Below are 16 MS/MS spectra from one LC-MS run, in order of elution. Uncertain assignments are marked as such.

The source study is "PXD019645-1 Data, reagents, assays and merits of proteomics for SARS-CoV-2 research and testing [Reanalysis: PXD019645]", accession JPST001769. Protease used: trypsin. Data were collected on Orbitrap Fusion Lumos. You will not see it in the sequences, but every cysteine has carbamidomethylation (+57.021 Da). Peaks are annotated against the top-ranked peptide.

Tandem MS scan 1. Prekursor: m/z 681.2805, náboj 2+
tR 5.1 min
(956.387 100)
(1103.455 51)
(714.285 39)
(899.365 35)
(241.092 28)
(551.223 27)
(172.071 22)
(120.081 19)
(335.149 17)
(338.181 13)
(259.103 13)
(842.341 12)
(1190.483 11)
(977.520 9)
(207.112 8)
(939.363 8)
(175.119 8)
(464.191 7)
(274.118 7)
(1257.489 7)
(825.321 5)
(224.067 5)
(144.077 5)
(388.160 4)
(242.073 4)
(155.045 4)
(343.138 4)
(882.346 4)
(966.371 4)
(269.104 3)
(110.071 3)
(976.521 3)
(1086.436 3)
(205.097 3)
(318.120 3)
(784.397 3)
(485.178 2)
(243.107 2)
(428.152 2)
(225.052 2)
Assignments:
y1 +R 175.12
y2 +C 335.15
y3 +E 464.19
y4 +S 551.22
y5 +Y 714.29
y6 +Q 842.34
y7 +G 899.37
y8 +G 956.39
y9 +F 1103.46
y10 +S 1190.48
b2 +NG 172.07
b3 +S 259.10
y2-NH3 318.12
y6-NH3 825.32
y7-NH3 882.35
y8-NH3 939.36
y9-NH3 1086.44
b2-NH3 155.05
b3-H2O 241.09
b3-NH3 242.07
b4-H2O 388.16
a2 144.08
FG internal 205.10
GGQ internal 243.11
imm F 120.08
Top candidate: NGSFGGQYSECR (99%)
Monoisotopic mass: 1360.5466 Da
Backbone bonds with an ion: 10 of 11

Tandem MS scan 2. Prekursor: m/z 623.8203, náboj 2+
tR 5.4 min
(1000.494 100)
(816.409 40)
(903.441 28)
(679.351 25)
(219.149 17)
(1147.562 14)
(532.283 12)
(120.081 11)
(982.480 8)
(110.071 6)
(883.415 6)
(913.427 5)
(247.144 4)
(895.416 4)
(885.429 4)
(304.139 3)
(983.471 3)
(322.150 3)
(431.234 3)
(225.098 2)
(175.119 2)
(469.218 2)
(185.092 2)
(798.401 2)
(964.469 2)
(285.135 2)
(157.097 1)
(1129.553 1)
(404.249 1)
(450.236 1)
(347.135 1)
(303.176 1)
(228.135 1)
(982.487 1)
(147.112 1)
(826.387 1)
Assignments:
y1 +R 175.12
y2 +Q 303.18
y4 +TQ 532.28
y5 +F 679.35
y7 +SH 903.44
y8 +P 1000.49
y9 +F 1147.56
b2 +VF 247.14
b7 816.41
y7-H2O 885.43
y8-H2O 982.49
y8-NH3 983.47
y9-H2O 1129.55
a2 219.15
PS-CO internal 157.10
PS internal 185.09
SH internal 225.10
HF internal 285.14
PSH-H2O internal 304.14
PSH internal 322.15
FPSH internal 469.22
imm H 110.07
imm F 120.08
Top candidate: VFPSHFTQQR (99%)
Monoisotopic mass: 1245.6255 Da
Backbone bonds with an ion: 8 of 9

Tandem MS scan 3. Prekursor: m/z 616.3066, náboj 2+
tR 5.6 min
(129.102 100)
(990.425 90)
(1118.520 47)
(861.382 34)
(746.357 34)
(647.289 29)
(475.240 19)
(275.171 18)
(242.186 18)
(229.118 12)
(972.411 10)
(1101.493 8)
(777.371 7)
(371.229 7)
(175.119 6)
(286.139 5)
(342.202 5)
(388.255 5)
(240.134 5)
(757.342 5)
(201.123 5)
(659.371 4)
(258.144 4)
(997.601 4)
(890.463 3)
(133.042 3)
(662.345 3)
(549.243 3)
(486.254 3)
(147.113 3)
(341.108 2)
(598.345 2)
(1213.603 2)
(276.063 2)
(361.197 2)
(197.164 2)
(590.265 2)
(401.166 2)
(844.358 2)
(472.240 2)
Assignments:
y1 +R 175.12
y2 +W 361.20
y3 +N 475.24
y4 +D 590.27
y5 +G 647.29
y6 +V 746.36
y7 +D 861.38
y8 +E 990.43
y9 +K 1118.52
b2 +IK 242.19
b3 +E 371.23
b4 +D 486.25
y7-NH3 844.36
y8-H2O 972.41
y9-NH3 1101.49
KE-H2O internal 240.13
KE internal 258.14
EDVG internal 401.17
KEDV internal 472.24
Top candidate: IKEDVGDNWR (99%)
Monoisotopic mass: 1230.5993 Da
Backbone bonds with an ion: 9 of 9

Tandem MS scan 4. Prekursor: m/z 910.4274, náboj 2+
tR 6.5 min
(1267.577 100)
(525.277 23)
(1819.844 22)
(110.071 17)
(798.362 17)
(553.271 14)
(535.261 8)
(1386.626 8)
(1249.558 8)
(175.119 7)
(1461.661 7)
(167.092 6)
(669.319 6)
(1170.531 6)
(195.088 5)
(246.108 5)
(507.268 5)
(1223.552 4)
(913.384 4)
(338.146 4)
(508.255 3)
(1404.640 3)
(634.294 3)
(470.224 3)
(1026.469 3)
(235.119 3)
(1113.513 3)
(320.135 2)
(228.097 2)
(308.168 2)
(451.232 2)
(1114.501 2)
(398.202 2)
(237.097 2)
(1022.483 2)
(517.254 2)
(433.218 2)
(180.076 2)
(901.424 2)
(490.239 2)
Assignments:
y1 +R 175.12
y5 669.32
y6 +E 798.36
y7 +D 913.38
y8 +L 1026.47
y9 +S 1113.51
y10 +G 1170.53
y11 +P 1267.58
y11++ 634.29
y12 +H 1404.64
y13 +G 1461.66
b3 +SGT 246.11
b6 +LGH 553.27
b11 1022.48
y11-H2O 1249.56
y12-H2O 1386.63
b3-H2O 228.10
b5-H2O 398.20
b6-H2O 535.26
a6 525.28
prec-H2O++ 901.42
prec 1819.84
GH-CO internal 167.09
GH internal 195.09
HP internal 235.12
PGSLD internal 470.22
imm H 110.07
Top candidate: SGTLGHPGSLDETTYER (99%)
Monoisotopic mass: 1818.8384 Da
Backbone bonds with an ion: 11 of 16

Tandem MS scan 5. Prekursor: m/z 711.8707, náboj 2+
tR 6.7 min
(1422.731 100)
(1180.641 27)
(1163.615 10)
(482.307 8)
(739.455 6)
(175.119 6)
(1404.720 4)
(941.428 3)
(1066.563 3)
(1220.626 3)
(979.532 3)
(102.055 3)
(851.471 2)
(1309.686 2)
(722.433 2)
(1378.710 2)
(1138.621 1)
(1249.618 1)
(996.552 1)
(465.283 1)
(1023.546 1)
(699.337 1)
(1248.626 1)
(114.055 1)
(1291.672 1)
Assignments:
y1 +R 175.12
y4 +PPI 482.31
y6 +TR 739.46
y9 +GAE 996.55
y11 +PS 1180.64
y12 +E 1309.69
b1 +[Acetyl]-A 114.06
b9 941.43
b12 +PPI 1248.63
y4-NH3 465.28
y6-NH3 722.43
y7-NH3 851.47
y9-NH3 979.53
y10-NH3 1066.56
y11-NH3 1163.62
y12-H2O 1291.67
a12 1220.63
prec 1422.73
imm E 102.06
Top candidate: [Acetyl]-AEPSGAETRPPIR (99%)
Monoisotopic mass: 1421.7263 Da
Backbone bonds with an ion: 6 of 12

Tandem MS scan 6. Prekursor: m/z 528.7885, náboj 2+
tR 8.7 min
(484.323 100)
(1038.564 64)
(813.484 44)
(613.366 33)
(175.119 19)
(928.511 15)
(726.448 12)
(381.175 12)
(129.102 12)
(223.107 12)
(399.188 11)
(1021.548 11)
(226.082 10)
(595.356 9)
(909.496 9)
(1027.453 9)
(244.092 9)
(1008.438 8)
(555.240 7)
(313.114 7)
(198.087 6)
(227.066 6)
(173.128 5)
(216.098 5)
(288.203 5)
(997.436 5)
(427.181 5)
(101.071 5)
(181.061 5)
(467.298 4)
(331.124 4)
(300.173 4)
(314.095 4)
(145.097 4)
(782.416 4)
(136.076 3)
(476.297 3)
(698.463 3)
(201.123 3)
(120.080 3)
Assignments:
y1 +R 175.12
y2 +L 288.20
y4 +PV 484.32
y5 +E 613.37
y6 +L 726.45
y7 +S 813.48
y8 +D 928.51
b2 +QD 244.09
b3 +S 331.12
y4-NH3 467.30
y5-H2O 595.36
b2-H2O 226.08
b2-NH3 227.07
b3-H2O 313.11
b3-NH3 314.10
b4-NH3 427.18
b5-H2O 555.24
a1 101.07
a2 216.10
SL-CO internal 173.13
SL internal 201.12
Top candidate: QDSLEPVLR (99%)
Monoisotopic mass: 1055.5611 Da
Backbone bonds with an ion: 7 of 8

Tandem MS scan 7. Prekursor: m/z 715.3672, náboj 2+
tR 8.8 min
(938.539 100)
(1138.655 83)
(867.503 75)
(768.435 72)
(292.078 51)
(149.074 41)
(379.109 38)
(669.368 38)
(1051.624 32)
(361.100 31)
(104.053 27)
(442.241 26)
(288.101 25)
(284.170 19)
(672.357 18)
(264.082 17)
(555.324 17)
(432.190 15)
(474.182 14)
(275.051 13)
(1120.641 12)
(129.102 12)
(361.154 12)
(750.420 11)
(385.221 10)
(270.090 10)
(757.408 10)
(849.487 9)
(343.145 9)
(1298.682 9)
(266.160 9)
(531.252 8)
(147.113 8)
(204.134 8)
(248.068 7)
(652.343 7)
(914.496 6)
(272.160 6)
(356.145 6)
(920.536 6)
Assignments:
y1 +K 147.11
y2 +H 284.17
y3 +T 385.22
y4 +G 442.24
y5 +L 555.32
y6 +N 669.37
y7 +V 768.44
y8 +V 867.50
y9 +A 938.54
y10 +L 1051.62
y11 +S 1138.66
y12 +C 1298.68
b2 +MC 292.08
b3 +S 379.11
y1-H2O 129.10
y2-H2O 266.16
y6-NH3 652.34
y7-H2O 750.42
y8-H2O 849.49
y9-H2O 920.54
y11-H2O 1120.64
b3-H2O 361.10
b4-H2O 474.18
a2 264.08
CS internal 248.07
SLA internal 272.16
CSL-H2O internal 343.15
CSL internal 361.15
CSLA internal 432.19
imm M 104.05
Top candidate: MCSLAVVNLGTHK (99%)
Monoisotopic mass: 1428.7217 Da
Backbone bonds with an ion: 12 of 12

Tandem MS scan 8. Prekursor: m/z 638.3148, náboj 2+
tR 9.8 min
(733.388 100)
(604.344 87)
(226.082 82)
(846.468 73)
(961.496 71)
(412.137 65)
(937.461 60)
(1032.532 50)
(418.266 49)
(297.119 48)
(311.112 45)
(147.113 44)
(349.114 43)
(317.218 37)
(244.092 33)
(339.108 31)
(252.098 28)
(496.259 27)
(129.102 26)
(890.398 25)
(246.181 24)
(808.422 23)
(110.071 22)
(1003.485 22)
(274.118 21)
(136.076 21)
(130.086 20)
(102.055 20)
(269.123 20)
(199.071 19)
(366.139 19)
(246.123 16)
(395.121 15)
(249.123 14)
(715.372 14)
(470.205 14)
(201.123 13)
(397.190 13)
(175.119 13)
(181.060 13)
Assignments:
y1 +K 147.11
y2 +V 246.18
y3 +A 317.22
y4 +T 418.27
y5 +W 604.34
y6 +E 733.39
y7 +L 846.47
y8 +D 961.50
y9 +A 1032.53
b2 +EN 244.09
y1-H2O 129.10
y1-NH3 130.09
y6-H2O 715.37
b2-H2O 226.08
b3-H2O 297.12
a1 102.06
Top candidate: ENADLEWTAVK (99%)
Monoisotopic mass: 1274.6143 Da
Backbone bonds with an ion: 9 of 10

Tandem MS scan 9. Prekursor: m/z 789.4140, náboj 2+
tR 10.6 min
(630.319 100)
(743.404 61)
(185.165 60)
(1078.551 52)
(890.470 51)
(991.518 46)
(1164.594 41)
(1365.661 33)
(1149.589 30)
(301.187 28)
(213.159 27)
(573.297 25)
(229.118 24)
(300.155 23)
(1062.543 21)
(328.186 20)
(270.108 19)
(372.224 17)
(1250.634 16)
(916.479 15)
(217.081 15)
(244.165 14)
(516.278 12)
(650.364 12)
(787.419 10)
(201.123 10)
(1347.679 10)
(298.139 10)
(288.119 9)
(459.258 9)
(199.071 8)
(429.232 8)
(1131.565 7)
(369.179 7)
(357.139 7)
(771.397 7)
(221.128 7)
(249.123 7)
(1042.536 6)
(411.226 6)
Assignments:
y2 +PK 244.17
y3 +G 301.19
y4 +A 372.22
y5 +S 459.26
y6 +G 516.28
y7 +G 573.30
y8 +G 630.32
y9 +L 743.40
y10 +F 890.47
y11 +T 991.52
y12 +S 1078.55
y13 +A 1149.59
y14 +T 1250.63
y15 +D 1365.66
b2 +LV 213.16
b3 +D 328.19
b4 +T 429.23
b11 1062.54
b4-H2O 411.23
a2 185.17
DT-H2O internal 199.07
DT internal 217.08
TF-CO internal 221.13
TF internal 249.12
DTA-H2O internal 270.11
DTA internal 288.12
Top candidate: LVDTASTFLGGGSAGPK (99%)
Monoisotopic mass: 1576.8097 Da
Backbone bonds with an ion: 14 of 16

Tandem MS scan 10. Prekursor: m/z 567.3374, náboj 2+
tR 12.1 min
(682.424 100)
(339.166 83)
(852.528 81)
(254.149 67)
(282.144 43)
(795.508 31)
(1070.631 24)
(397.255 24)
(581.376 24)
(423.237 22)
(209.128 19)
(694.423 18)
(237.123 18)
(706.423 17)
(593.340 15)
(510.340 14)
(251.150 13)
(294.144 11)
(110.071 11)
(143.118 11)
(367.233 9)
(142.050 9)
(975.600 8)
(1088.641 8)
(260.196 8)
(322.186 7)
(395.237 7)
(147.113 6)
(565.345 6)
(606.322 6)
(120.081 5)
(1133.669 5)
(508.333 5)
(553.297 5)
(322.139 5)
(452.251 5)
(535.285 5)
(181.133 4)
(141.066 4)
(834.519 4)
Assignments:
y1 +K 147.11
y2 +L 260.20
y4 +HL 510.34
y7 +DVK 852.53
b3 +[Gln->pyro-Glu]-QLG 282.14
y7-H2O 834.52
b6-H2O 606.32
a3 254.15
prec 1133.67
imm H 110.07
Top candidate: [Gln->pyro-Glu]-QLGDVKHLLK (80%)

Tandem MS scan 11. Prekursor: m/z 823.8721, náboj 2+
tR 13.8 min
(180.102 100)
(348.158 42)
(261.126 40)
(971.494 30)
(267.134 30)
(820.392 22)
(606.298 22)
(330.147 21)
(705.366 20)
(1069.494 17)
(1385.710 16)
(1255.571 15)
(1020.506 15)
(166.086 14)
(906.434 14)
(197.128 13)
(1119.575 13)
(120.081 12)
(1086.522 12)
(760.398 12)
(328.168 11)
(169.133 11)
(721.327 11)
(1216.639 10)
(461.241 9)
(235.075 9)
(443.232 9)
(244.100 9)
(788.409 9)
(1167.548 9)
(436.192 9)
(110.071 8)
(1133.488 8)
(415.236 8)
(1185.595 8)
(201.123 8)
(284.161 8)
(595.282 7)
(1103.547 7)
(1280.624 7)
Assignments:
y5 595.28
y9 1133.49
b3 +MPV 328.17
y8-CH4SO 906.43
y9-CH4SO 1069.49
y10-CH4SO 1255.57
imm F 120.08
Top candidate: MPVWYIM[Oxidation]DEFGSR (90%)
Monoisotopic mass: 1645.7269 Da
Backbone bonds with an ion: 3 of 12

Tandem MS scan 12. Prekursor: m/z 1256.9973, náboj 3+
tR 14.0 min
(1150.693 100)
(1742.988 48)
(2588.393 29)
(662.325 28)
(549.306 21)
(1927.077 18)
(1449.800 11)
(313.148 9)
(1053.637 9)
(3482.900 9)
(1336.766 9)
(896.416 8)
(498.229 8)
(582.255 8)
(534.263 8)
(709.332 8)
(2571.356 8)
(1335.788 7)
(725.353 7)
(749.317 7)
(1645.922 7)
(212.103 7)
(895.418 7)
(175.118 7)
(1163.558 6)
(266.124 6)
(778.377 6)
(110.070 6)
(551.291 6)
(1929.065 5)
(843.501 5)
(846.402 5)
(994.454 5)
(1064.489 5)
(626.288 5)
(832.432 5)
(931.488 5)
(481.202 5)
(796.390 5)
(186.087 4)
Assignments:
y1 +R 175.12
y8 843.50
y10 +PL 1053.64
y11 +P 1150.69
y13 +GQ 1335.79
y14 +N 1449.80
y16 +PV 1645.92
y17 +P 1742.99
y19 +PS 1927.08
y25 2588.39
b2 +QG 186.09
b5 +TPN 498.23
y25-NH3 2571.36
b5-NH3 481.20
b6-NH3 582.26
b10-NH3 994.45
PN internal 212.10
HQ internal 266.12
TPN internal 313.15
PDLAH internal 534.26
PNTGQQ internal 626.29
PDLAHQ internal 662.33
imm H 110.07
Top candidate: QGTPNTGQQVAVPDLAHQPSPPVNGQPPLGSLQALVR (90%)
Monoisotopic mass: 3767.9707 Da
Backbone bonds with an ion: 12 of 36

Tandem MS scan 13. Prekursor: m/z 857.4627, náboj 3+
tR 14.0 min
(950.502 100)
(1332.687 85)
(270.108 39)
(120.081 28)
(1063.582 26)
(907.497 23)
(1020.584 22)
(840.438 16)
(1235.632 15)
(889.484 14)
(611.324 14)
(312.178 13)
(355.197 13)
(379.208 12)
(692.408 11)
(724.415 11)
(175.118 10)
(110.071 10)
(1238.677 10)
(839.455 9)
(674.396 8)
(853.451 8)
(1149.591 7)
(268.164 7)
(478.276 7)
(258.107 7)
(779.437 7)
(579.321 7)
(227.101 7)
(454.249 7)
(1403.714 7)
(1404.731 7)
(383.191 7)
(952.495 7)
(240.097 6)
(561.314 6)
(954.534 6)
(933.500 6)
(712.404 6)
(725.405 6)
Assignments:
y1 +R 175.12
y2 +H 312.18
y5 +GLE 611.32
y6 +L 724.42
y7 +E 853.45
y8 +P 950.50
y9 +L 1063.58
y11 +GD 1235.63
y12 +P 1332.69
y13 +A 1403.71
b3 +LQH 379.21
b4 +V 478.28
b5 +T 579.32
b6 +I 692.41
b7 +S 779.44
b8 +Q 907.50
b8++ 454.25
b9 +L 1020.58
b11 +FA 1238.68
b5-H2O 561.31
b6-H2O 674.40
b8-H2O 889.48
PE internal 227.10
PGD internal 270.11
PGDL internal 383.19
imm H 110.07
imm F 120.08
Top candidate: LQHVTISQLFAPGDLPELGLEHR (99%)
Monoisotopic mass: 2569.3653 Da
Backbone bonds with an ion: 17 of 22

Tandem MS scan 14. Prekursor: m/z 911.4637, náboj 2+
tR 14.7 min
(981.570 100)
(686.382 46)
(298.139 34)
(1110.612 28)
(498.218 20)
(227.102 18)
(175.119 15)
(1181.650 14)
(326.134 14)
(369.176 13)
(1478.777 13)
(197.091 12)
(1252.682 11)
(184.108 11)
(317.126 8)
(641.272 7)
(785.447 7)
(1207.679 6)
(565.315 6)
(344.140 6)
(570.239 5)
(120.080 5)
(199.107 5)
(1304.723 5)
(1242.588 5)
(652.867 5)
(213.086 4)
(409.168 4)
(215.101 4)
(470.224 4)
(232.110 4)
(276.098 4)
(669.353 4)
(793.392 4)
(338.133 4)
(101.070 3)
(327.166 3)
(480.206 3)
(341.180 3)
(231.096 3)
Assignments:
y1 +R 175.12
y6 686.38
y7 +V 785.45
y9 +PV 981.57
y10 +E 1110.61
y11 +A 1181.65
y12 +A 1252.68
y14 +PE 1478.78
b2 +[Acetyl]-AT 215.10
b3 +E 344.14
b5 +PE 570.24
b6 +A 641.27
y6-NH3 669.35
b2-H2O 197.09
b3-H2O 326.13
EP-CO internal 199.11
TE-H2O internal 213.09
EP internal 227.10
TE internal 231.10
PEA internal 298.14
PEAA internal 369.18
PEAAE internal 498.22
Top candidate: [Acetyl]-ATEPEAAEPVVPSLVDR (99%)
Monoisotopic mass: 1820.9156 Da
Backbone bonds with an ion: 9 of 16

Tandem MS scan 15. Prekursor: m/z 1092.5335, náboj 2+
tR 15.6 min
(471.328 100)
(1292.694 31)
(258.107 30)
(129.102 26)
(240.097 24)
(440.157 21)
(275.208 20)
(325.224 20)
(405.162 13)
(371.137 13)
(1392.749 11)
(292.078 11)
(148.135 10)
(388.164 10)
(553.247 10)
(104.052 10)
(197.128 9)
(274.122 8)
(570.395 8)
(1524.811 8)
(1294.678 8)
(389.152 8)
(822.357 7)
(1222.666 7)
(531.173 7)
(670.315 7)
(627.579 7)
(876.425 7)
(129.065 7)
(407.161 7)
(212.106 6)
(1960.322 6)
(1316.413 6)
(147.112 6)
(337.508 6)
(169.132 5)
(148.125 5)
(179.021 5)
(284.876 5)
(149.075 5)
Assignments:
y1 +K 147.11
y2 +K 275.21
y4 +PV 471.33
y5 +V 570.40
y11 1292.69
b2 +EQ 258.11
b3 +M 389.15
y1-H2O 129.10
b2-H2O 240.10
b3-H2O 371.14
b4-H2O 531.17
VP-CO internal 169.13
VP internal 197.13
CL internal 274.12
MC internal 292.08
PVK internal 325.22
MCL internal 405.16
imm M 104.05
Top candidate: EQMCLMVADMLEYVPVKK (90%)
Monoisotopic mass: 2183.0499 Da
Backbone bonds with an ion: 7 of 17

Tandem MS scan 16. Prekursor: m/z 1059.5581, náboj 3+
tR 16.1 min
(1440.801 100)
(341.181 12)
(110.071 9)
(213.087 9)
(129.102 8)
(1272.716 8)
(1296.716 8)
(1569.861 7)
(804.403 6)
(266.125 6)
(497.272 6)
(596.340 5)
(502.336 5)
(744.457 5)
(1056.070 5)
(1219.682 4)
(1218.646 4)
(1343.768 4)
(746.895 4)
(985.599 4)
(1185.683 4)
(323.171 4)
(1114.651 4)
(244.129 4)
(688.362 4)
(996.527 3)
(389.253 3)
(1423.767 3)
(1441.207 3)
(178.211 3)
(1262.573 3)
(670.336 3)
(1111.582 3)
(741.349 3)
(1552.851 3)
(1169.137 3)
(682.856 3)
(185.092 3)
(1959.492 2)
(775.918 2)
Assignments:
y3 +LTR 389.25
y4 +I 502.34
y6 +LE 744.46
y8 +QL 985.60
y9 +E 1114.65
y10 +A 1185.68
y11 +S 1272.72
y12 +A 1343.77
y13 +P 1440.80
y21++ 1169.14
y22++ +V 1218.65
y24++ +GV 1296.72
b7 741.35
y13-NH3 1423.77
y14-H2O++ 775.92
DP-CO internal 185.09
DP internal 213.09
DK internal 244.13
HQ internal 266.13
PDK internal 341.18
PDKGV internal 497.27
PDKGVV internal 596.34
imm H 110.07
Top candidate: EDPDKGVVVQGLSFHQPASAEQLLEILTR (90%)
Monoisotopic mass: 3175.6513 Da
Backbone bonds with an ion: 12 of 28